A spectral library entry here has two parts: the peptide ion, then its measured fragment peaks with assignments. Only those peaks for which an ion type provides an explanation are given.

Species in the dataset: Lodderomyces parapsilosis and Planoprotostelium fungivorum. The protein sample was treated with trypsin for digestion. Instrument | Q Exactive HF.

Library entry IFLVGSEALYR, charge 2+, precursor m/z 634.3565
120.081:0.70 "immonium F"
136.076:0.28 "immonium Y"
175.120:0.28 "y1"
233.165:1.00 "a2"
261.159:0.96 "b2"
321.159:0.17 "y2-NH3"
522.306:0.22 "y4"
795.395:0.67 "y7"
894.468:0.37 "y8"
1007.548:0.28 "y9"
Match confidence: 99%